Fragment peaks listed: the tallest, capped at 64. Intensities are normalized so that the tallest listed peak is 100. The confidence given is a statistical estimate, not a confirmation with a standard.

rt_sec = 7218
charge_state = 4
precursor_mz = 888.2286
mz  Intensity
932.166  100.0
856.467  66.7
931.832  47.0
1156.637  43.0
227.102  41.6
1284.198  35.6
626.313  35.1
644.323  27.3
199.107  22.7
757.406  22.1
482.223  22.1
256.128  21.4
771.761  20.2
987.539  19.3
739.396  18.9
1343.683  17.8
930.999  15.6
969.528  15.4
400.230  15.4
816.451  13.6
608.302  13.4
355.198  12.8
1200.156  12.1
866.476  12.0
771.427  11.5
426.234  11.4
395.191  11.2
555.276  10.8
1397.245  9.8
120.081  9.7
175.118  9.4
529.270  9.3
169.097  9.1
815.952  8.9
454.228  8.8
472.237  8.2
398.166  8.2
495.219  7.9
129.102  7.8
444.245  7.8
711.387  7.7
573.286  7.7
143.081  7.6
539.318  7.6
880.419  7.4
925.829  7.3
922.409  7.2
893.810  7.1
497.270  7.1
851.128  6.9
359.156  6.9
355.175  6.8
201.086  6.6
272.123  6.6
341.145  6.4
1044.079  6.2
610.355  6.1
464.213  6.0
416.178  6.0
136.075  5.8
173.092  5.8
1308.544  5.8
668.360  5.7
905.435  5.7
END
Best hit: AAESLTAIPEPASPQLLETPIHASQIQKVEPAGR
Probability correct: 99%
Not ruled out: none
Modifications: none | Calculated monoisotopic mass: 3548.8839 Da | Error: +0.4 ppm | Matched intensity: 81% | Protein: Mediator of DNA damage checkpoint protein 1 (MDC1, Q14676) | Protein positions: 1763-1796 | Protein's organism: Homo sapiens | Neutral mass: 3548.885 Da
Peak assignments: 143.081 [b2], 169.097 [PA internal], 173.092 [TA internal], 175.118 [y1], 199.107 [TP internal], 201.086 [AE internal], 227.102 [PE internal], 256.128 [PAS internal], 272.123 [b3], 341.145 [b4-H2O], 359.156 [b4], 395.191 [PEPA internal], 400.230 [y4], 426.234 [SPQL internal], 444.245 [a5], 454.228 [b5-H2O], 472.237 [b5], 482.223 [PEPAS internal], 529.270 [y5], 555.276 [b6-H2O], 573.286 [b6], 626.313 [b7-H2O], 644.323 [b7], 739.396 [b8-H2O], 757.406 [b8], 771.427 [y21 3+], 771.761 [y21 3+ isotope], 815.952 [y15 2+], 816.451 [y15 2+ isotope], 856.467 [y24 3+], 866.476 [y16 2+], 930.999 [y17 2+], 931.832 [y26 3+], 932.166 [y26 3+ isotope], 969.528 [y27 3+], 987.539 [y18 2+], 1044.079 [y19 2+], 1156.637 [y21 2+], 1200.156 [y22 2+], 1284.198 [y24 2+], 1397.245 [y26 2+]

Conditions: Taxonomy: Homo sapiens. Enzyme: trypsin. Fragment ions were generated by HCD.